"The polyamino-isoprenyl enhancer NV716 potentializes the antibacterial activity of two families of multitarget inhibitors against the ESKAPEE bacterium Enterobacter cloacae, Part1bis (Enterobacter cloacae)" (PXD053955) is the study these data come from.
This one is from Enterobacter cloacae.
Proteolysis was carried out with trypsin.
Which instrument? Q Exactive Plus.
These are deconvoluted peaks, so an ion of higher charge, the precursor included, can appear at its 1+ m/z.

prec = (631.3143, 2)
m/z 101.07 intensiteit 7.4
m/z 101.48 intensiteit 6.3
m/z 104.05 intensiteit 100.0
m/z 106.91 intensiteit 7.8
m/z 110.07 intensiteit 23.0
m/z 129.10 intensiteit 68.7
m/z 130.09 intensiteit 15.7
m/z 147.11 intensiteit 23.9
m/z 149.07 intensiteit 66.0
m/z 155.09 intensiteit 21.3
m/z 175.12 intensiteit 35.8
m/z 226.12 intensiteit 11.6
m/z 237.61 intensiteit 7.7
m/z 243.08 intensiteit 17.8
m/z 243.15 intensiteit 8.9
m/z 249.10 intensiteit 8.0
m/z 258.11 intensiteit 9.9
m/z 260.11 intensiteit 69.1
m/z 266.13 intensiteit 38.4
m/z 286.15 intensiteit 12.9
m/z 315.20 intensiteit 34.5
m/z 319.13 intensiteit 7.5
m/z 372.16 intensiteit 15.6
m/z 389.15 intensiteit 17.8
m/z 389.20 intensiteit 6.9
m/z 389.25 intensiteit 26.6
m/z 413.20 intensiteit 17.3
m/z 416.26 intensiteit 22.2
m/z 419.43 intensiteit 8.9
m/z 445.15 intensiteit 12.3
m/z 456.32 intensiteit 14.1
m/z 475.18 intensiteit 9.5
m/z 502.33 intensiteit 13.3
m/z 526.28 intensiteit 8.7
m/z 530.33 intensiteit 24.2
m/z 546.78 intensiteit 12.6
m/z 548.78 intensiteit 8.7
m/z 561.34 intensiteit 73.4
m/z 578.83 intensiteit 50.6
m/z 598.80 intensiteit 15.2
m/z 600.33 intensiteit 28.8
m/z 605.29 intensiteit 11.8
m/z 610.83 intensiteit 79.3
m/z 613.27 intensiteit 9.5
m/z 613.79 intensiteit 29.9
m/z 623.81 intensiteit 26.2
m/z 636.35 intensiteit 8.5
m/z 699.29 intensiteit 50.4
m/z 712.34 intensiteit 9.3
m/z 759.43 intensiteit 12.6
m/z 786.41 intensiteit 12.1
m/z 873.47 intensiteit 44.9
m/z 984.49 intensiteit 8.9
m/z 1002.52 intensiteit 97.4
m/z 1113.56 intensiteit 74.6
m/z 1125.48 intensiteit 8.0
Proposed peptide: MQENQEINKK (0.99)
PTMs: none | Calculated mass: 1260.6132 Da | Mass error: +0.6 ppm | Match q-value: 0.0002 | Protein: tRNA-cytidine(32) 2-sulfurtransferase (ttcA, A0A7H8UH32) | Position in protein: 1-10 | Taxon: Enterobacter cloacae | Precursor neutral mass: 1260.614 Da
Fragment assignments: 101.07 (imm(Q)); 104.05 (imm(M)); 129.10 (y(1)-18); 130.09 (y(1)-17); 147.11 (y(1)); 243.08 (b(2)-17); 260.11 (b(2)); 389.15 (b(3)); 389.25 (y(3)); 502.33 (y(4)); 759.43 (y(6)); 873.47 (y(7)); 1002.52 (y(8)); 1113.56 (y(9)-17)